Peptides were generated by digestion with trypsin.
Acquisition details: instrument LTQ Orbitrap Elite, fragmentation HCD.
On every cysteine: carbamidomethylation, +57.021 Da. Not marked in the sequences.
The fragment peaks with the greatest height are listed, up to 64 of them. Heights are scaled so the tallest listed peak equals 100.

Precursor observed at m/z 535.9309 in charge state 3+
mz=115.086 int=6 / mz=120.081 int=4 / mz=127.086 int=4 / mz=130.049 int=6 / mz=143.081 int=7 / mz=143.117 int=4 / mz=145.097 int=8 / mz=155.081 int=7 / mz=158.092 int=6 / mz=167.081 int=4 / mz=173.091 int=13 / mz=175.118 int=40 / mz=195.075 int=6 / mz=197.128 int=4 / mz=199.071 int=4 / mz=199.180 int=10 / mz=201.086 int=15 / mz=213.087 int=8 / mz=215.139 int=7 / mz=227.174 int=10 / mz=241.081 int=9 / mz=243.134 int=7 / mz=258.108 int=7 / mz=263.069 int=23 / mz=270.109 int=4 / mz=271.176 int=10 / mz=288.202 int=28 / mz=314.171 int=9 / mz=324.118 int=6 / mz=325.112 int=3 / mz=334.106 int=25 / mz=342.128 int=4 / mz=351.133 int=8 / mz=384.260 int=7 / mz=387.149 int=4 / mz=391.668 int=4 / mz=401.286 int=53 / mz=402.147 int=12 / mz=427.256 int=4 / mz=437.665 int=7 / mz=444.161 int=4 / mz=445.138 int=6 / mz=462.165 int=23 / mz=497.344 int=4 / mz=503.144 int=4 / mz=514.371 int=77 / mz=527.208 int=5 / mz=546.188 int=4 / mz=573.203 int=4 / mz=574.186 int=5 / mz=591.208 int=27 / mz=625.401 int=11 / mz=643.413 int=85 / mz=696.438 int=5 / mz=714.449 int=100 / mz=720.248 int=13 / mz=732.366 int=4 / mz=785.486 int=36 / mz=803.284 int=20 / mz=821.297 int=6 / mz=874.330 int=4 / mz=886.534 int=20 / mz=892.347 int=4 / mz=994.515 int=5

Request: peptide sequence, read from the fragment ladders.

Precursor record: m/z 535.9309 | charge 3+ | neutral mass 1604.771 Da.

From the C-terminus, the y series, with water plus one proton (19.018) as its origin:
y1 175.118: +156.100 = R
y2 288.202: +113.084 = L/I
y3 401.286: +113.084 = L/I
y4 514.371: +113.085 = L/I
y5 643.413: +129.042 = E
y6 714.449: +71.036 = A
y7 785.486: +71.037 = A
y8 886.534: +101.048 = T
Subtract the last y ion from the whole peptide (MH+): 719.24 = a gap that this step does not resolve

b ions read from the N-terminal end; the starting point is a proton (1.007):
b2 263.069: +262.062 = possibly D + M(+15.99), or M + M (order not shown)
b3 334.106: +71.037 = A
b4 462.165: +128.059 = Q
b5 591.208: +129.043 = E
b6 720.248: +129.040 = E
b7 821.297: +101.049 = T

Partial sequence: <262.062>AQEETAAELLLR. Each L may be isoleucine.

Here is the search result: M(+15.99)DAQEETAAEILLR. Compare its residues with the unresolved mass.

Gap 262.062 -> M(+15.99)D (262.062)
Its calculated mass is 1604.772 Da, and the precursor gives 1604.771.

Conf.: 0.99
Identified fragments:
714.449 → y6
643.413 → y5
514.371 → y4
401.286 → y3
175.118 → y1
785.486 → y7
288.202 → y2
591.208 → b5
334.106 → b3
263.069 → b2
462.165 → b4
803.284 → b7-H2O
886.534 → y8
201.086 → AE internal
720.248 → b6
173.091 → TA internal
625.401 → y5-H2O
199.180 → IL-CO internal
227.174 → IL internal
271.176 → y2-NH3
314.171 → AEI internal
145.097 → TA-CO internal
215.139 → EI-CO internal
384.260 → y3-NH3
258.108 → QE internal
143.081 → AA internal
243.134 → EI internal
155.081 → TA-H2O internal
821.297 → b7
158.092 → y1-NH3
115.086 → AA-CO internal
445.138 → b4-NH3
696.438 → y6-H2O
527.208 → b5-CH4SO
574.186 → b5-NH3
199.071 → b2-CH4SO
387.149 → QEE internal
270.109 → b3-CH4SO
497.344 → y4-NH3
874.330 → b8-H2O
427.256 → AEIL internal